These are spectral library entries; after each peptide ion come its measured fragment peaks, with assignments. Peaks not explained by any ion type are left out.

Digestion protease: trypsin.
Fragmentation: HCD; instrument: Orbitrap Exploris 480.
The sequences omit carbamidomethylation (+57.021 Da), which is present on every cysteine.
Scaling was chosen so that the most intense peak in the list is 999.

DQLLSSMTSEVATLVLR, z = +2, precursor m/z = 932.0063
175.119 [160] = y_1+
227.175 [70] = internal-LL
244.092 [999] = b_2+
357.176 [804] = b_3+
387.271 [116] = y_3+
470.262 [193] = b_4+
601.402 [72] = y_5+
672.442 [188] = y_6+
771.506 [127] = y_7+
900.544 [107] = y_8+
987.579 [215] = y_9+
1088.628 [476] = y_10+
1219.667 [259] = y_11+
1306.703 [349] = y_12+
1393.733 [838] = y_13+
1506.807 [302] = y_14+
How sure: 90%

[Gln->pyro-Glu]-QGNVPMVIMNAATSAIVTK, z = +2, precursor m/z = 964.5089
130.085 [148] = y_1-NH3+
147.113 [204] = y_1+
229.100 [312] = internal-PM
248.160 [340] = y_2+
283.103 [471] = b_3+
328.168 [723] = internal-VPM
347.228 [267] = y_3+
354.176 [775] = a_4+
382.170 [732] = b_4+
441.252 [292] = internal-PMVI
479.221 [312] = b_5+
610.259 [240] = b_6+
709.339 [247] = b_7+
790.472 [242] = y_8+
861.500 [173] = y_9+
975.549 [616] = y_10+
1106.579 [999] = y_11+
1219.671 [860] = y_12+
1318.724 [323] = y_13+
1379.642 [413] = b_14-H2O+
1546.828 [673] = y_15+
How sure: 90%

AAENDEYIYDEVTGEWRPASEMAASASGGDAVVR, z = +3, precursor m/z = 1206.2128
115.086 [172] = a_2+
143.081 [454] = b_2+
175.118 [112] = y_1+
359.120 [235] = internal-END
444.291 [311] = y_4+
484.165 [154] = b_5-NH3+
501.191 [313] = b_5+
522.183 [128] = internal-NDEY
613.211 [361] = b_6-NH3+
630.239 [378] = b_6+
673.360 [189] = y_7+
760.391 [247] = y_8+
775.298 [123] = b_7-H2O+
776.279 [360] = b_7-NH3+
793.298 [329] = b_7+
866.418 [206] = y_18++
889.361 [241] = b_8-NH3+
906.380 [405] = b_8+
918.458 [284] = y_10+
959.472 [257] = y_19++
989.503 [259] = y_11+
1052.485 [319] = y_21++
1103.024 [468] = y_22++
1152.553 [197] = y_23++
1217.082 [209] = y_24++
1274.589 [277] = y_25++
1356.126 [999] = y_26++
1412.664 [436] = y_27++
1413.168 [854] = y_27++ M+1
1494.189 [386] = y_28++
1558.742 [125] = y_29++
1575.746 [255] = y_17+
1673.271 [120] = y_31++
How sure: 99%

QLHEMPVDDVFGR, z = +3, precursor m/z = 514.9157
120.081 [291] = imm. F
175.119 [382] = y_1+
368.676 [163] = b_6++
379.208 [747] = b_3+
478.278 [325] = y_4+
508.247 [166] = b_4+
593.303 [403] = y_5+
622.265 [215] = b_5-NH3+
639.291 [681] = b_5+
708.330 [999] = y_6+
How sure: 99%